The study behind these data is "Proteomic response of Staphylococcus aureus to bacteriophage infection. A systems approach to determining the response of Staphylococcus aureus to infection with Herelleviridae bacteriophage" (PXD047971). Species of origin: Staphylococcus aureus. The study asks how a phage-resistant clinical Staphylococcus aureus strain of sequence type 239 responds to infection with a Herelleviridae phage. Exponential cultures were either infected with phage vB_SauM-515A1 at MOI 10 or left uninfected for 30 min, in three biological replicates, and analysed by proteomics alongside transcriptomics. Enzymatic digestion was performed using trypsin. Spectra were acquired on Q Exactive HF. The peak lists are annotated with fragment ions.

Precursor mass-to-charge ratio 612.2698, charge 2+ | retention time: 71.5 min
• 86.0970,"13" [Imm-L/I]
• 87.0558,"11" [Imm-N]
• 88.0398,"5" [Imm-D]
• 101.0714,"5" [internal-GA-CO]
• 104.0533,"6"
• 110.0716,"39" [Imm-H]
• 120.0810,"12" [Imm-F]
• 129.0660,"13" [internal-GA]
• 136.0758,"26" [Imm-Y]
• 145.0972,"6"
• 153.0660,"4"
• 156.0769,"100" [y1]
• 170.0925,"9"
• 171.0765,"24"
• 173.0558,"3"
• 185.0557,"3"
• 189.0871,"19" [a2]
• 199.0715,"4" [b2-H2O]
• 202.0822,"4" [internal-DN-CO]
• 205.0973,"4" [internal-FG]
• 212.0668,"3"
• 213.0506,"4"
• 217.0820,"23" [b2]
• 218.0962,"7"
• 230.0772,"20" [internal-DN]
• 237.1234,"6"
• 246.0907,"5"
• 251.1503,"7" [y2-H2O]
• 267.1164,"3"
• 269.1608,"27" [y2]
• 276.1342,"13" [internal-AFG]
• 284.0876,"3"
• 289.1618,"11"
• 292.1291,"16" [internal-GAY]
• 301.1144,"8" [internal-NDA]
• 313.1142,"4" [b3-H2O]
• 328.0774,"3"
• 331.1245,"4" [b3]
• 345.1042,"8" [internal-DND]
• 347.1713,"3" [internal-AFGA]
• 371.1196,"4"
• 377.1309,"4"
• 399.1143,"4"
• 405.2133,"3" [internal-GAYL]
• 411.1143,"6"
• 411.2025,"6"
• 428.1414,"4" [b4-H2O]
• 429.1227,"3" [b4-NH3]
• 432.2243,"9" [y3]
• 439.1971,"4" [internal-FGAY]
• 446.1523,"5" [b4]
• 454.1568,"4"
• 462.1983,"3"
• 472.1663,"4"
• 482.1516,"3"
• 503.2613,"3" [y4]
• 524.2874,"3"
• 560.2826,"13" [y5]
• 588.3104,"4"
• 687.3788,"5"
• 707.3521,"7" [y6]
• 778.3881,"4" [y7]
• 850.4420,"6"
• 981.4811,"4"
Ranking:
#1 TDNDAFGAYLH: 0.99
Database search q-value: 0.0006 | Protein: Elongation factor Ts (tsf, P64054) | Residues: 148-158 | Species: Staphylococcus aureus | Termini: one end was not made by the enzyme